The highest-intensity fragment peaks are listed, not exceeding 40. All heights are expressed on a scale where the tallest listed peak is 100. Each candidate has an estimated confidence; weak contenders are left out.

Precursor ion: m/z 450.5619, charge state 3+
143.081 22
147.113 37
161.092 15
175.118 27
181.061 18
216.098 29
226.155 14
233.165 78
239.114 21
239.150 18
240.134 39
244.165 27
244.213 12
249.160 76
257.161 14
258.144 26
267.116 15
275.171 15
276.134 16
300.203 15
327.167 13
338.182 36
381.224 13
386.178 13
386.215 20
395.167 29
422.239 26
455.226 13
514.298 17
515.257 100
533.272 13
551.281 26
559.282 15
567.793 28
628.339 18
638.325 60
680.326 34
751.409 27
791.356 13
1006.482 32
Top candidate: SQKPTQEEFQK
Estimated probability: 0.99
Modified residues: none
Elemental formula: C58H92N16O21
Explained intensity: 30%
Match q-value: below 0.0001
From protein: Adenylyl cyclase-associated protein (EHI_136150, C4M295)
Taxon: Entamoeba histolytica
Peak labels:
143.081 22 ?
147.113 37 y1
161.092 15 ?
175.118 27 ?
181.061 18 ?
216.098 29 b2
226.155 14 ?
233.165 78 ?
239.114 21 ?
239.150 18 ?
240.134 39 ?
244.165 27 ?
244.213 12 ?
249.160 76 ?
257.161 14 y2-H2O
258.144 26 y2-NH3
267.116 15 ?
275.171 15 y2
276.134 16 ?
300.203 15 ?
327.167 13 b3-NH3
338.182 36 ?
381.224 13 ?
386.178 13 ?
386.215 20 ?
395.167 29 ?
422.239 26 y3
455.226 13 ?
514.298 17 ?
515.257 100 ?
533.272 13 y4-H2O
551.281 26 y4
559.282 15 y9-NH3++
567.793 28 y9++
628.339 18 ?
638.325 60 ?
680.326 34 y5
751.409 27 ?
791.356 13 y6-NH3
1006.482 32 y8

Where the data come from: Biological source: Entamoeba histolytica HM-1:IMSS. Sample conditions: strain: HM-1:IMSS; material: trophozoites; genotype: HA-EhRacM overexpression; treatment: DSP crosslinking; medium: BIS medium; extract: anti-HA co-immunoprecipitation eluate. The protein sample was treated with trypsin for digestion. Tandem mass spectra were obtained on Orbitrap Fusion Lumos.